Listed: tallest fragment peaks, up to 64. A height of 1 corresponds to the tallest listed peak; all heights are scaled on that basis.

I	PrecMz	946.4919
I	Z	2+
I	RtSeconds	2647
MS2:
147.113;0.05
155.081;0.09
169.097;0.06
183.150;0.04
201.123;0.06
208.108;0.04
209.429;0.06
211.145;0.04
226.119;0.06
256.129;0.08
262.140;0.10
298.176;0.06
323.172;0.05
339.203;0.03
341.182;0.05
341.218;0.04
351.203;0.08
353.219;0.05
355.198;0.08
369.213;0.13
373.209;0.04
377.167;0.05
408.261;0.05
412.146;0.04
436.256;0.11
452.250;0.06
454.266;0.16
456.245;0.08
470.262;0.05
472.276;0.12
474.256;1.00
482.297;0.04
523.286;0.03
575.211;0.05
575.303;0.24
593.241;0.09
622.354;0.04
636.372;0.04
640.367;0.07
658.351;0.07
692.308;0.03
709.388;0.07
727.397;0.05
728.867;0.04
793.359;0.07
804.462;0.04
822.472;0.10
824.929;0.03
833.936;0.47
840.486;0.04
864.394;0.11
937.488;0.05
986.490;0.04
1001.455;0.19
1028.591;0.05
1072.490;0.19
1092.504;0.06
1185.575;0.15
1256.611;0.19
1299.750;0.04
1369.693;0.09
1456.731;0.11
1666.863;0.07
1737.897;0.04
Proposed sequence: GPAPLSLALAHATVTDDDK
Conf.: 99%
Modified residues: none
Chemical formula: C82H134N22O29
Calculated mass: 1890.9687 Da
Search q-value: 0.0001
Protein match: Cytochrome b6-f complex iron-sulfur subunit 2 (petC2, P26290)
Position in protein: 142-160
Neutral mass: 1890.969 Da
Annotation: 147.113 = y1, 155.081 = b2, 169.097 = int PA, 183.150 = int PL-CO, 201.123 = int LS, 208.108 = b3-H2O, 211.145 = int PL, 226.119 = b3, 262.140 = y2, 298.176 = int PLS, 323.172 = b4, 369.213 = int APLS, 373.209 = int ATVT, 377.167 = y3, 408.261 = a5, 436.256 = b5, 482.297 = int PLSLA, 523.286 = b6, 593.241 = y5, 636.372 = b7, 692.308 = y6, 728.867 = y14++, 793.359 = y7, 824.929 = y16-H2O++, 833.936 = y16++, 864.394 = y8, 937.488 = precursor-H2O++, 1001.455 = y9, 1028.591 = b11, 1072.490 = y10, 1185.575 = y11, 1256.611 = y12, 1299.750 = b14, 1369.693 = y13, 1456.731 = y14, 1666.863 = y16, 1737.897 = y17

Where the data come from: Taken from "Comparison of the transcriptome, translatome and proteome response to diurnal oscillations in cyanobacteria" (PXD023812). The sample was taken from Synechocystis sp. PCC 6803 substr. GT-I. The sample: strain: PCC 6803 substrain GT-I; material: cells; medium: BG-11; setting: turbidostat photobioreactor, artificial day-night light regime, 7% CO2. Protein digestion was performed with trypsin. Instrument: Q Exactive HF, HCD.